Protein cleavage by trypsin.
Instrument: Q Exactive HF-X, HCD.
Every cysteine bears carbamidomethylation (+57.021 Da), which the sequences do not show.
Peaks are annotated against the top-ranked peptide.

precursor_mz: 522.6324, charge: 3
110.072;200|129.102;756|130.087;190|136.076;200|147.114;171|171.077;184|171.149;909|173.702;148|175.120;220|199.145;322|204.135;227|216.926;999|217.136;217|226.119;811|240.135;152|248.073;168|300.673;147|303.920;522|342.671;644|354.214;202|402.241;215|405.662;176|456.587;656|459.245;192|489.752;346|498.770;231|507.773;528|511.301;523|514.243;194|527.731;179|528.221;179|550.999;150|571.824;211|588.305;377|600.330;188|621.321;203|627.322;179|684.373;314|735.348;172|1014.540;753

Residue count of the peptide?
Peptide length = 15 residues.

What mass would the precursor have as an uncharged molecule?
By the relation M = (m/z − 1.00728) × 3, M is 1564.875 Da.

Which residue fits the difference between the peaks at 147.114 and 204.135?
The distance between the peaks is 57.021, which fits the residue mass of glycine (G), 57.021.

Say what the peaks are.
imm(H) 110.072, y1-H2O+ 129.102, y1-NH3+ 130.087, y1+ 147.114, a2+ 171.149, b2+ 199.145, y2+ 204.135, PQK internal 354.214, y4+ 402.241, y13+++ 456.587, y9++ 459.245, y10-H2O++ 498.770, y10++ 507.773, y11++ 571.824, y13++ 684.373, y10+ 1014.540

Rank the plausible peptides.
* VVPQKPPPSPHPTGK, probability 0.99